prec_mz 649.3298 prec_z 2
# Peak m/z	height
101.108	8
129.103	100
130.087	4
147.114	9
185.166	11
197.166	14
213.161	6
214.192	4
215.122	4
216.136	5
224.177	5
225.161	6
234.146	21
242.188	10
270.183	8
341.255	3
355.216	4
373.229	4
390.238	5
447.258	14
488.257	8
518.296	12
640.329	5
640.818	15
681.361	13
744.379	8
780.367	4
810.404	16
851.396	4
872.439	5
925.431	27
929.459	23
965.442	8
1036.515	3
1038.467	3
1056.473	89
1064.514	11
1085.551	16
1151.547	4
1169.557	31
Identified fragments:
147.114 → y1 +K
234.146 → y2 +S
390.238 → y4 +GV
447.258 → y5 +G
518.296 → y6 +A
681.361 → y7 +Y
810.404 → y8 +E
925.431 → y9 +D
1056.473 → y10 +M
1169.557 → y11 +I
242.188 → b2 +KI
373.229 → b3 +M
488.257 → b4 +D
780.367 → b6 +EY
851.396 → b7 +A
965.442 → b9 +GG
1064.514 → b10 +V
1151.547 → b11 +S
129.103 → y1-H2O
130.087 → y1-NH3
216.136 → y2-H2O
1038.467 → y10-H2O
224.177 → b2-H2O
225.161 → b2-NH3
355.216 → b3-H2O
101.108 → a1
214.192 → a2
1036.515 → a10
640.329 → p-H2O^2
640.818 → p-NH3^2
ID: KIMDEYAGGVSK
Posterior probability: 0.99
Formula: C56H92N14O19S
Calculated monoisotopic mass: 1296.6384 Da
Error: +5.1 ppm
Backbone bonds with an ion: 11 of 11
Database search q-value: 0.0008
Neutral mass: 1296.645 Da
Termini: one end was not made by the enzyme

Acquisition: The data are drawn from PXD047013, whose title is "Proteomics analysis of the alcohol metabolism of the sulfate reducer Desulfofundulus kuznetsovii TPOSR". Organism: Desulfofundulus sp. TPOSR. Sample details: strain: TPOSR (DSM 110707); genome: GCF_011393055.1; material: cells; treatment: methanol (20 mM) as electron donor; time: mid-exponential phase. Enzyme used for proteolysis: trypsin. Instrument and fragmentation method: Orbitrap Exploris 480, HCD.